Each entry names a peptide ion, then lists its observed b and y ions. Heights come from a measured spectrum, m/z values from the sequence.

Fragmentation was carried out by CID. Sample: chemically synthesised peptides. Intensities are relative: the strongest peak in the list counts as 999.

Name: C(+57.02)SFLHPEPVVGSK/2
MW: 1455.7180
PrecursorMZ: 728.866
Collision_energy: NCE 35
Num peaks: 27
234.14 10 y2
291.17 40 y3
358.20 10 y7²⁺
371.67 10 b6²⁺
390.23 60 y4
395.14 170 b3
475.26 60 y9²⁺
484.72 20 b8²⁺
508.22 60 b4
531.80 20 y10²⁺
583.79 20 b10²⁺
586.36 120 y6
605.33 60 y11²⁺
612.30 40 b11²⁺
645.28 430 b5
648.85 30 y12²⁺
655.81 20 b12²⁺
715.40 40 y7
812.45 999 y8
871.38 70 b7
949.51 280 y9
1062.59 40 y10
1067.50 70 b9
1166.57 100 b10
1209.66 20 y11
1223.59 20 b11
1310.62 50 b12

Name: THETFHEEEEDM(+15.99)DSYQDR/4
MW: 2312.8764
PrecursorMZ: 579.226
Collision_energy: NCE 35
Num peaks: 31
175.12 40 y1
239.11 30 b2
290.15 80 y2
291.14 70 y4²⁺
334.65 60 y5²⁺
377.17 20 b6²⁺
392.17 50 y6²⁺
418.20 480 y3
441.69 30 b7²⁺
462.18 20 b11³⁺
465.68 40 y7²⁺
506.21 30 b8²⁺
511.19 460 b12³⁺
523.20 40 y8²⁺
549.54 490 b13³⁺
566.88 90 y13³⁺
570.73 999 b9²⁺
632.90 60 b15³⁺
635.25 110 b10²⁺
668.30 130 y5
675.59 50 b16³⁺
692.77 390 b11²⁺
713.93 10 b17³⁺
716.76 20 y11²⁺
753.33 10 b6
766.29 300 b12²⁺
783.33 150 y6
823.80 270 b13²⁺
849.81 20 y13²⁺
867.32 180 b14²⁺
948.85 30 b15²⁺

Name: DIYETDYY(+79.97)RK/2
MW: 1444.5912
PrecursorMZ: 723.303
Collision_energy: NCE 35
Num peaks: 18
229.12 40 b2
303.21 20 y2
392.18 70 b3
463.19 140 y6²⁺
521.22 70 b4
527.72 90 y7²⁺
546.24 140 y3
609.25 999 y8²⁺
622.27 50 b5
665.79 430 y9²⁺
709.31 340 y4
737.30 30 b6
824.33 250 y5
900.36 10 b7
925.38 490 y6
1054.42 120 y7
1217.49 110 y8
1299.49 30 b9

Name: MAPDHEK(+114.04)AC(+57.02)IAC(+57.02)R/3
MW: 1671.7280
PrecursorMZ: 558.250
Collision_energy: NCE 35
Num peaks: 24
175.12 50 y1
203.08 80 b2
203.60 10 y3²⁺
335.15 20 y2
340.15 20 y5²⁺
375.67 10 y6²⁺
406.19 90 y3
462.21 40 b7²⁺
496.74 20 y7²⁺
497.72 60 b8²⁺
519.27 100 y4
552.22 40 b5
577.74 30 b9²⁺
629.79 40 y9²⁺
634.28 40 b10²⁺
669.80 20 b11²⁺
679.30 70 y5
681.27 140 b6
687.31 20 y10²⁺
735.83 999 y11²⁺
749.82 10 b12²⁺
750.34 50 y6
771.35 120 y12²⁺
994.44 10 b8

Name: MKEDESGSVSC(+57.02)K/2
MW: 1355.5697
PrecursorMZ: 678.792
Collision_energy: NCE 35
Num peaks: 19
260.14 187 b2
307.14 125 y2
389.19 187 b3
394.18 312 y3
484.70 125 y9²⁺
493.24 125 y4
504.21 312 b4
613.27 375 y11²⁺
633.25 312 b5
637.30 250 y6
720.29 62 b6
724.33 562 y7
853.37 437 y8
864.34 62 b8
963.41 250 b9
968.40 437 y9
1050.44 125 b10
1097.44 999 y10
1210.47 125 b11

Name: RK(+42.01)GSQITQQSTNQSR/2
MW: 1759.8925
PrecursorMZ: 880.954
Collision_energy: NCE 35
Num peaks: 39
262.15 30 y2
327.21 120 b2
384.24 140 b3
390.21 80 y3
407.23 60 b7²⁺
410.70 30 y7²⁺
471.27 110 b4
474.73 40 y8²⁺
504.25 130 y4
525.25 30 y9²⁺
535.29 50 b9²⁺
578.81 30 b10²⁺
581.79 100 y10²⁺
599.33 519 b5
605.30 200 y5
629.33 60 b11²⁺
645.82 90 y11²⁺
686.35 30 b12²⁺
692.33 400 y6
712.41 919 b6
717.85 30 y13²⁺
750.38 130 b13²⁺
802.90 290 y14²⁺
813.46 500 b7
820.39 290 y7
941.52 879 b8
948.45 270 y8
1049.50 999 y9
1069.57 969 b9
1156.61 490 b10
1162.58 400 y10
1257.65 360 b11
1290.64 120 y11
1371.70 410 b12
1377.67 150 y12
1434.69 679 y13
1499.76 120 b13
1586.79 480 b14
1604.80 939 y14

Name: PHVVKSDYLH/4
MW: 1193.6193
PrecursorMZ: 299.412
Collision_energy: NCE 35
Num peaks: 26
118.06 50 b2²⁺
156.08 310 y1
216.62 50 y3²⁺
217.13 60 b4²⁺
235.12 599 b2
255.14 999 b7³⁺
269.16 400 y2
274.13 20 y4²⁺
281.18 70 b5²⁺
287.82 260 y7³⁺
309.50 30 b8³⁺
317.65 20 y5²⁺
320.84 250 y8³⁺
324.70 150 b6²⁺
334.19 300 b3
347.19 30 b9³⁺
366.53 120 y9³⁺
381.69 350 y6²⁺
382.21 340 b7²⁺
431.23 370 y7²⁺
432.22 330 y3
433.26 150 b4
463.74 160 b8²⁺
480.76 90 y8²⁺
547.25 10 y4
634.28 20 y5

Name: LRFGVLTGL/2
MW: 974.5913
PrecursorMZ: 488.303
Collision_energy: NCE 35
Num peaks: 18
189.12 400 y2
270.19 200 b2
290.17 549 y3
343.72 10 b6²⁺
394.24 110 b7²⁺
403.26 410 y4
417.26 40 b3
422.76 440 b8²⁺
431.76 20 y8²⁺
474.28 40 b4
502.32 20 y5
559.34 10 y6
573.35 559 b5
686.43 999 b6
706.41 270 y7
787.48 849 b7
844.50 270 b8
862.51 30 y8

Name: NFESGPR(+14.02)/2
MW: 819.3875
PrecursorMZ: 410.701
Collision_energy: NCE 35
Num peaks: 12
189.13 50 y1
262.12 579 b2
286.19 90 y2
343.21 180 y3
353.68 120 y6²⁺
391.16 220 b3
430.24 519 y4
478.19 90 b4
535.21 20 b5
559.28 999 y5
632.27 30 b6
706.35 160 y6